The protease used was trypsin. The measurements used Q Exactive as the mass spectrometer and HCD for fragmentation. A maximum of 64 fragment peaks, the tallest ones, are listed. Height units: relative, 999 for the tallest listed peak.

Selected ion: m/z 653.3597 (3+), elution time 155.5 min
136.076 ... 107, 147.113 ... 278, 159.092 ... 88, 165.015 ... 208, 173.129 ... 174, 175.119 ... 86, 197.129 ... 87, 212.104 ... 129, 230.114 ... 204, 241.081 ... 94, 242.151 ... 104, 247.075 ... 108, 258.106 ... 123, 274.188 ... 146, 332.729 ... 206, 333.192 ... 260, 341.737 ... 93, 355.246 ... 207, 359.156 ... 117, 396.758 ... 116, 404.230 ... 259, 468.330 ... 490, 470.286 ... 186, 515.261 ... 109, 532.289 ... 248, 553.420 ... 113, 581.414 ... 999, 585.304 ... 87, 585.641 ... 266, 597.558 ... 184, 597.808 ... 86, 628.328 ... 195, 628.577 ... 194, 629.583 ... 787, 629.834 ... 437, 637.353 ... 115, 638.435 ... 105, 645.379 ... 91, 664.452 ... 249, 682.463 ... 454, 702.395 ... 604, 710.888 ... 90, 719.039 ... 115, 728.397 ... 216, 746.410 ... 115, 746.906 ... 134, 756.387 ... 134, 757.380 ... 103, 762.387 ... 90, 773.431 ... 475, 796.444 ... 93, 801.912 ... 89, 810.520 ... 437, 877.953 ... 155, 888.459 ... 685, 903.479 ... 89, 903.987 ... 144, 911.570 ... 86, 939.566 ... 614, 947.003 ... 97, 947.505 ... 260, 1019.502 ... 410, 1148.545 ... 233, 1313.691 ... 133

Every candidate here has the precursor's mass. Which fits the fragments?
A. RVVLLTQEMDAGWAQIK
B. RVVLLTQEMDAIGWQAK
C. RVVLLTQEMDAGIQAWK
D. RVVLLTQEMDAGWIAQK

Option: C; peptide: RVVLLTQEMDAGIQAWK. The number of matched b and y ions is 16 for A, 15 for B, 19 for C and 16 for D.

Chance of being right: 99%
Assignments: b5+ 581.414 | y8+ 888.459 | b8+ 939.566 | y6+ 702.395 | b4+ 468.330 | y7+ 773.431 | b6+ 682.463 | b7+ 810.520 | y9+ 1019.502 | y1+ 147.113 | y2+ 333.192 | y3+ 404.230 | b6-H2O+ 664.452 | y4+ 532.289 | y10+ 1148.545 | b3+ 355.246 | b6-H2O++ 332.729 | int. TQ 230.114 | b8++ 470.286 | b12+ 1313.691 | int. TQ-H2O 212.104 | int. TQE 359.156 | b7-H2O++ 396.758 | a5+ 553.420 | y4-NH3+ 515.261 | int. MD 247.075 | int. IQ 242.151 | b6++ 341.737 | y5+ 645.379 | W immonium 159.092 | a8+ 911.570